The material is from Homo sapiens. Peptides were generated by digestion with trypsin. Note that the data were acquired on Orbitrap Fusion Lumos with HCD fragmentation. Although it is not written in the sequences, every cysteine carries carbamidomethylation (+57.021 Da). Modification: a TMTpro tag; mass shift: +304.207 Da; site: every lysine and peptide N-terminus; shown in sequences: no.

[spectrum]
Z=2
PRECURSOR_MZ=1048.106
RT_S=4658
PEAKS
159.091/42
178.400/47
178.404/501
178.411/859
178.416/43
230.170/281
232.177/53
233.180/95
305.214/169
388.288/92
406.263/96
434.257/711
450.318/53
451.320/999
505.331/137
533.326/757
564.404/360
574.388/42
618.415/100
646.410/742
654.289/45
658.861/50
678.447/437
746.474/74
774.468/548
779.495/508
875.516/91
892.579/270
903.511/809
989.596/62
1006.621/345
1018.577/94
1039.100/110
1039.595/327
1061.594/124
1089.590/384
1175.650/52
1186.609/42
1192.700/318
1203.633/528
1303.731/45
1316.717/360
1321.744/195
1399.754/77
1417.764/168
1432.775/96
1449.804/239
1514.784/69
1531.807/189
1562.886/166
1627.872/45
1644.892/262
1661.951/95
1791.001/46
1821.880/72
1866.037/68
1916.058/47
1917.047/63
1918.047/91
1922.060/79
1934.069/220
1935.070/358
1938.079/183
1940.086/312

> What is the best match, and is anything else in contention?
EVIQEWNLTNIK, confident, 99%

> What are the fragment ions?
451.320	y1
903.511	b5
533.326	b2
646.410	b3
434.257	b1
774.468	b4
1203.633	b7
779.495	y4
678.447	y3
1089.590	b6
564.404	y2
1316.717	b8
1006.621	y6
1039.595	p-NH3^2
1192.700	y7
892.579	y5
1644.892	b11
1449.804	y9
1321.744	y8
1531.807	b10
305.214	whole tag
1417.764	b9
1562.886	y10
505.331	a2
1061.594	a6
1039.100	p-H2O^2
618.415	a3
406.263	a1
1432.775	y9-NH3
1661.951	y11
875.516	a5
1399.754	b9-H2O
746.474	a4
1514.784	b10-NH3
989.596	y6-NH3
1627.872	b11-NH3
1303.731	y8-H2O
1186.609	b7-NH3
159.091	imm(W)

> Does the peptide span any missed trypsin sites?
Zero missed sites.

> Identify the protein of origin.
Talin-1 (TLN1, Q9Y490), residues 346 to 357.

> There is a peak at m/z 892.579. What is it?
m/z 892.579 represents y5, namely the last 5 residues (LTNIK), charge 1+.

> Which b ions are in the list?
b1, b2, b3, b4, b5, b6, b7, b8, b9, b10 and b11.